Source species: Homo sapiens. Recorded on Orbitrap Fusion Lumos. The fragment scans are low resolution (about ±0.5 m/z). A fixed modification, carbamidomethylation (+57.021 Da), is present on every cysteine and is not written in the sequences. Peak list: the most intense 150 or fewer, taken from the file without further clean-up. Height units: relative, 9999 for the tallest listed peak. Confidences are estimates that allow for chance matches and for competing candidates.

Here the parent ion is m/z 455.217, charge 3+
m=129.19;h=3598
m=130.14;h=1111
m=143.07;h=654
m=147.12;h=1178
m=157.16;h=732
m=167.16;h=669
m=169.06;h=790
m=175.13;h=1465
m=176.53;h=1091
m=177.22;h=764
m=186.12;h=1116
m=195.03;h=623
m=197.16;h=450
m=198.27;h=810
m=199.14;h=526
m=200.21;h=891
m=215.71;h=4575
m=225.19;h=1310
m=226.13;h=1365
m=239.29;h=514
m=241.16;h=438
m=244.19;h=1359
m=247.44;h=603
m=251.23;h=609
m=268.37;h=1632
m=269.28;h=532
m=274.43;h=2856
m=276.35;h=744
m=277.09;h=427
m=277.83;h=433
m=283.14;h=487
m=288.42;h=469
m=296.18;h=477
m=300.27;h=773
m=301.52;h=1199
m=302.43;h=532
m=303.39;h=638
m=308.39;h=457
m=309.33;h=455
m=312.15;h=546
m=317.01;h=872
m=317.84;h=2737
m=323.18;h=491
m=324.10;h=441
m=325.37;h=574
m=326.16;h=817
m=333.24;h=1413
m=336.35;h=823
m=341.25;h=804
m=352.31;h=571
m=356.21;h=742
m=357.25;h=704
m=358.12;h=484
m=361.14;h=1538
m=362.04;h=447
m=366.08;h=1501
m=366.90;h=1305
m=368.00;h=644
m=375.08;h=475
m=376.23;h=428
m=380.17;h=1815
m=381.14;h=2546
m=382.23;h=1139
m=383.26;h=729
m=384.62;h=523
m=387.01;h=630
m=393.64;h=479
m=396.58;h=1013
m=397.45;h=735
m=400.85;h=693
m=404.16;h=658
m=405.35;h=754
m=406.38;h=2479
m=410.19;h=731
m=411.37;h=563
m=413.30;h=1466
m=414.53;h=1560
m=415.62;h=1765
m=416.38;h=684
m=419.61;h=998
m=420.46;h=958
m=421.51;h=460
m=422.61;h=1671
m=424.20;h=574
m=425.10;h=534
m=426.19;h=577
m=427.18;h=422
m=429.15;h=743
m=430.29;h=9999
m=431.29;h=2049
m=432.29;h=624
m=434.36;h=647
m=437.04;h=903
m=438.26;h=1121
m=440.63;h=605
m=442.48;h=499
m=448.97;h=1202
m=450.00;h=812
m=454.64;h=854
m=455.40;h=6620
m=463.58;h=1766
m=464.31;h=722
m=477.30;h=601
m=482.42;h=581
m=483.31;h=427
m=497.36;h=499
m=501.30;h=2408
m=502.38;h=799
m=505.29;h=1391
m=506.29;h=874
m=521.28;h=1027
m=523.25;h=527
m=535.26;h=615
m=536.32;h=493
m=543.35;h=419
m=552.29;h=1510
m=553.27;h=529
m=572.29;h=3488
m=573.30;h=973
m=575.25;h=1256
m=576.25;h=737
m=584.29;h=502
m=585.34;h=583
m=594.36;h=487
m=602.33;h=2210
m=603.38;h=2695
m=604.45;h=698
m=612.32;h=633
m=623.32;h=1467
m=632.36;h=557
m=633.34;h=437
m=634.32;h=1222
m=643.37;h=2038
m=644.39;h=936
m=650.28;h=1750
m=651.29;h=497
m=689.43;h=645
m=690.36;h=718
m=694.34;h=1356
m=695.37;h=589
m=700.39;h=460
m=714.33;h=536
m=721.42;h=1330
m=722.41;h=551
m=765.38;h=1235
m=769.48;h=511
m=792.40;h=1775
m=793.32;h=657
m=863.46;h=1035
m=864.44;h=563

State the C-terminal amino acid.
Arginine [R].

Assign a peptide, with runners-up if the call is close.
{"KS[Phospho]PQEAAAAPGTR": 0.99}

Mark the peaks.
| m/z | ion |
|---|---|
| 175.13 | y1 |
| 215.71 | y4++ |
| 296.18 | b2 |
| 312.15 | b6-H3PO4++ |
| 333.24 | y3 |
| 361.14 | b6++ |
| 430.29 | y4 |
| 431.29 | y4 iso1 |
| 501.30 | y5 |
| 502.38 | y5 iso1 |
| 521.28 | b4 |
| 552.29 | b5-H3PO4 |
| 553.27 | b5-H3PO4 iso1 |
| 572.29 | y6 |
| 573.30 | y6 iso1 |
| 623.32 | b6-H3PO4 |
| 643.37 | y7 |
| 644.39 | y7 iso1 |
| 650.28 | b5 |
| 651.29 | b5 iso1 |
| 694.34 | b7-H3PO4 |
| 695.37 | b7-H3PO4 iso1 |
| 714.33 | y8 |
| 765.38 | b8-H3PO4 |
| 792.40 | b7 |
| 793.32 | b7 iso1 |
| 863.46 | b8 |
| 864.44 | b8 iso1 |

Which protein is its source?
CRACD-like protein (CRACDL, Q6NV74), residues 652 to 664.

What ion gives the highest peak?
m/z 430.29 corresponds to y4, i.e. the last 4 residues (PGTR), charge 1+.

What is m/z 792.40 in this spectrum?
The signal at m/z 792.40 corresponds to b7, namely the first 7 residues (KSPQEAA), charge 1+.